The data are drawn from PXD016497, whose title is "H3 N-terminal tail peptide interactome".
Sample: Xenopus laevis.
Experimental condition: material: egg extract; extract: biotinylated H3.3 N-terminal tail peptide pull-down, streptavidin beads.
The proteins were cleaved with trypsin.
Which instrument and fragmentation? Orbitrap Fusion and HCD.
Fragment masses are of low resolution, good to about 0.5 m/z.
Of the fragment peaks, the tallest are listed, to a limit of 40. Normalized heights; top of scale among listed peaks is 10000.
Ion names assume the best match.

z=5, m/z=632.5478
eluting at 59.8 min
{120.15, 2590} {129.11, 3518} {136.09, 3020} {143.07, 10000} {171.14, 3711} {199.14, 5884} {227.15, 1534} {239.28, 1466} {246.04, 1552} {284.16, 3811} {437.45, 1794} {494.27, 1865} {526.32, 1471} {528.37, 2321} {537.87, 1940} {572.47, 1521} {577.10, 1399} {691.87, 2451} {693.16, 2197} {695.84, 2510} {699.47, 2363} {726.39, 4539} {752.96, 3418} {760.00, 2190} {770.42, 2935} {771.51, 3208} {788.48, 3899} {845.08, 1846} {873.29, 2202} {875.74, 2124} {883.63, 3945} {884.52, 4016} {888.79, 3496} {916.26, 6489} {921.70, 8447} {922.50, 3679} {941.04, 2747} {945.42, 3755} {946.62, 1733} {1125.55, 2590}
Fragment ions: 528.37 = y_4 | 770.42 = y_6 +NQ | 883.63 = y_7 +I | 1125.55 = y_9 +EI | 695.84 = y_11++ +HQ | 752.96 = y_12++ +N | 788.48 = y_13++ +A | 526.32 = y_13+++ | 845.08 = y_14++ +L | 888.79 = y_15++ +S | 945.42 = y_16++ +N | 921.70 = y_23+++ | 171.14 = b_2 +GI | 284.16 = b_3 +I | 494.27 = b_5 +IP | 129.11 = y_1-H2O | 227.15 = y_2-NH3 | 143.07 = a_2 | 120.15 = Imm-F
Ranking: {"GIIIPERETLFNSLANHQEIINQQRPK": "very strong"}
Modified residues: none; Elemental formula: C139H228N42O42; Error: +0.9 ppm; Matched intensity: 54%; Observed mass: 3157.703 Da; Order not fixed by the main ion series: G1-I2, E6-F11, H17-Q18, E19-I20, N22-Q23, Q24-K27